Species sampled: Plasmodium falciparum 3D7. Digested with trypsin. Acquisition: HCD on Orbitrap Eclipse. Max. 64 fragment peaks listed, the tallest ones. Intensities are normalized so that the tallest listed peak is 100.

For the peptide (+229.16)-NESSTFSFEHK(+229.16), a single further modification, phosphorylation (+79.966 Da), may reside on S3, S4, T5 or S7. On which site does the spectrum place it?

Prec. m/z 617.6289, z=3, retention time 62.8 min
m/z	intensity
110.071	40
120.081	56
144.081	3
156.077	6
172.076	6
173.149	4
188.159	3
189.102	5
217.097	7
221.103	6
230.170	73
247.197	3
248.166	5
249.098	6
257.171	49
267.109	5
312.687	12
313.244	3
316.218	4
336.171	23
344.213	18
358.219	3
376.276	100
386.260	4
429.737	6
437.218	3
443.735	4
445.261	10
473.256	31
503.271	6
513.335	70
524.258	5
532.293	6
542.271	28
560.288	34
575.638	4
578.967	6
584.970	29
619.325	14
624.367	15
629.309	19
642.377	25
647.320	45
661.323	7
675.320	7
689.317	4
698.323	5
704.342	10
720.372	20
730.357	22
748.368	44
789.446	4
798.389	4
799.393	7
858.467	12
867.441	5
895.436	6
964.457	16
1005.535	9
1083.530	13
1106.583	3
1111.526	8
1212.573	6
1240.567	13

ion(s): b(5) at 748.368 and b(6) at 895.436 | fits: S7 | does not fit: T5. The evidence from b(4) at 647.320, b(5) at 748.368 and b(6) at 895.436 fits S7 and not S4. The signal assigned to b(3) at 560.288, b(4) at 647.320 and b(5) at 748.368 is compatible with S7 and not with S3. With the modification at S7, the peptide reads (+229.16)-NESSTFS(+79.97)FEHK(+229.16).

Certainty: firm
Annotation:
110.071	immonium H
120.081	immonium F
230.170	whole tag
249.098	internal EH-H2O
257.171	y(2)++
267.109	internal EH
312.687	y(3)-H2O++
316.218	a(1)
344.213	b(1)
376.276	y(1)
429.737	y(5)-H3PO4++
445.261	a(2)
473.256	b(2)
503.271	y(6)-H3PO4++
513.335	y(2)
532.293	a(3)
560.288	b(3)
584.970	precursor-H3PO4+++
619.325	a(4)
624.367	y(3)-H2O
629.309	b(4)-H2O
642.377	y(3)
647.320	b(4)
689.317	b(10)-H3PO4++
720.372	a(5)
730.357	b(5)-H2O
748.368	b(5)
789.446	y(4)
858.467	y(5)-H3PO4
867.441	a(6)
895.436	b(6)
964.457	b(7)-H3PO4
1005.535	y(6)-H3PO4
1106.583	y(7)-H3PO4
1111.526	b(8)-H3PO4
1240.567	b(9)-H3PO4